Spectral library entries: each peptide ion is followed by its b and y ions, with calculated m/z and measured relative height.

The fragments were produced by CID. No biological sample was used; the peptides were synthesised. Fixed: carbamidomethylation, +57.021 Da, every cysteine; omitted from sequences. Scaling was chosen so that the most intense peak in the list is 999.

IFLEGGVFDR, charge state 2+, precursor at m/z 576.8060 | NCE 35
261.160	370	b2
290.146	30	y2
374.244	140	b3
390.188	30	y7++
437.214	160	y3
446.730	200	y8++
503.286	230	b4
520.264	90	y9++
536.283	50	y4
560.308	60	b5
593.304	130	y5
617.329	20	b6
650.326	549	y6
716.398	100	b7
779.368	490	y7
863.466	20	b8
892.452	999	y8
978.493	30	b9
1039.521	50	y9

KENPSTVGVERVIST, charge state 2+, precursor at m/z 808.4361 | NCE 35
258.145	30	b2
320.182	10	y3
372.188	100	b3
521.264	20	b10++
556.273	30	b5
575.351	210	y5
599.315	170	b11++
622.846	70	y12++
648.849	210	b12++
657.320	60	b6
679.867	20	y13++
704.394	220	y6
705.391	919	b13++
744.389	40	y14++
748.907	410	b14++
756.389	230	b7
813.410	20	b8
860.484	999	y8
912.479	90	b9
959.552	380	y9
1041.521	100	b10
1060.600	200	y10
1147.632	130	y11
1197.622	20	b11
1244.684	869	y12
1296.691	30	b12
1358.727	370	y13
1409.775	20	b13
1487.770	200	y14

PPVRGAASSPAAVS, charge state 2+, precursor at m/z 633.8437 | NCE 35
294.181	30	b3
325.193	10	b7++
412.225	20	b9++
444.245	70	y5
450.282	30	b4
460.751	30	b10++
487.257	30	y11++
496.270	180	b11++
507.304	20	b5
531.277	669	y6
536.791	10	y12++
578.341	50	b6
581.322	999	b13++
585.317	30	y13++
618.309	20	y7
649.378	60	b7
689.346	20	y8
736.410	50	b8
823.442	90	b9
991.532	40	b11
1062.569	100	b12

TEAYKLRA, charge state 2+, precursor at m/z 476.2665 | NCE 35
231.098	390	b2
244.171	30	y4++
246.156	70	y2
302.135	220	b3
325.703	60	y5++
359.240	270	y3
361.221	999	y6++
425.743	150	y7++
431.743	350	b7++
465.198	50	b4
487.335	350	y4
650.398	410	y5
706.377	30	b6
721.436	779	y6
850.478	10	y7
862.478	10	b7